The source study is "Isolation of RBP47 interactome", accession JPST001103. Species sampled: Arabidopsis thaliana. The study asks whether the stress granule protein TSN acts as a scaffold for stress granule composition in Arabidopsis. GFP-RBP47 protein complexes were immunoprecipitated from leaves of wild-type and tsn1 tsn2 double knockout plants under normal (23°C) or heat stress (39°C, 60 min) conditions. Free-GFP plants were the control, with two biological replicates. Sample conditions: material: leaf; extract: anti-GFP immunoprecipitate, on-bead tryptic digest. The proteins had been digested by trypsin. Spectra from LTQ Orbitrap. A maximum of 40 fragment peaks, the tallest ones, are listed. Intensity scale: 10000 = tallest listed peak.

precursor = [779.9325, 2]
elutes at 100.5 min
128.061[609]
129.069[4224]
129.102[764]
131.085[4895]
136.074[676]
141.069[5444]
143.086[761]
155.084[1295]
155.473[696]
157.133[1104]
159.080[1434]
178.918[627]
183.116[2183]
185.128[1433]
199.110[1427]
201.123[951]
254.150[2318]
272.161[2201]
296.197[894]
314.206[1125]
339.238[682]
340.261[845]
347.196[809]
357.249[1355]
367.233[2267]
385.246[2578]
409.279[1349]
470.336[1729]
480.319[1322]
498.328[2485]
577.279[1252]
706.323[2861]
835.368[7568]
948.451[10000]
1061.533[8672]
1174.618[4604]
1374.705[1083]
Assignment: LASLLLLEETEEAK
Match probability: 0.99
Runners-up: n/a
Theoretical neutral mass: 1557.8502 Da
Backbone bonds with an ion: 9 of 13
Ions assigned:
| m/z | ion |
|---|---|
| 129.10 | y1-18 |
| 157.13 | a2 |
| 185.13 | b2 |
| 201.12 | y2-17 |
| 254.15 | b3-18 |
| 272.16 | b3 |
| 296.20 | SLL-18 internal |
| 314.21 | SLL internal |
| 340.26 | LLL internal |
| 347.20 | y3 |
| 357.25 | a4 |
| 367.23 | b4-18 |
| 385.25 | b4 |
| 470.34 | a5 |
| 480.32 | b5-18 |
| 498.33 | b5 |
| 577.28 | y5 |
| 706.32 | y6 |
| 835.37 | y7 |
| 948.45 | y8 |
| 1061.53 | y9 |
| 1174.62 | y10 |